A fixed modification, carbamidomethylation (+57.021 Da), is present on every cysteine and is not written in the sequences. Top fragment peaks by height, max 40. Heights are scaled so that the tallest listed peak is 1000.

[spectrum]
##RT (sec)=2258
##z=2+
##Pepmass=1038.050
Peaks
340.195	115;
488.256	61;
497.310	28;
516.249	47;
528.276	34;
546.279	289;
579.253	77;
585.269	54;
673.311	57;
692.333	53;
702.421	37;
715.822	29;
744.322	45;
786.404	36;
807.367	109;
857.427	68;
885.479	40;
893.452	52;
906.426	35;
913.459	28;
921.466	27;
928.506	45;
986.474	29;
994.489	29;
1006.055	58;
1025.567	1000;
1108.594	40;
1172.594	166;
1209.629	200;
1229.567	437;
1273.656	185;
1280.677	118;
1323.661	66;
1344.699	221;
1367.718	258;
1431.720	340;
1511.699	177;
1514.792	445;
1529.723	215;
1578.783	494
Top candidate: IQVGVFSATM[Oxidation]PPEALEITR
How sure: good
Modifications: oxidation on M10; Elemental formula: C92H151N23O29S; Theoretical neutral mass: 2074.0769 Da; Intensity explained: 57%; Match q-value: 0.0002; Observed mass: 2074.085 Da; Stretches of unproven order: I1-V5, P12-E13, A14-R19
Peaks accounted for: y6 = 702.421, y8 = 928.506, y9 = 1025.567, y10 = 1172.594, y11 = 1273.656, y12 = 1344.699, y13 = 1431.720, y14 = 1578.783, b5 = 497.310, y13-CH4SO = 1367.718, y14-CH4SO = 1514.792, b9-H2O = 885.479, precursor-CH4SO^2 = 1006.055

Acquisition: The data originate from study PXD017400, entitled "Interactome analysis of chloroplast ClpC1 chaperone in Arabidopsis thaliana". The biological material was derived from Arabidopsis thaliana. Strep-Tactin XT affinity purification, SDS-PAGE, 6 gel slices per lane, in-gel trypsin digestion, nanoLC C18 100 min gradient, Q Exactive data-dependent MS/MS. Conditions of this sample: material: rosette leaf, StrepTactin affinity eluate. Protease: trypsin. Instrument: Q Exactive.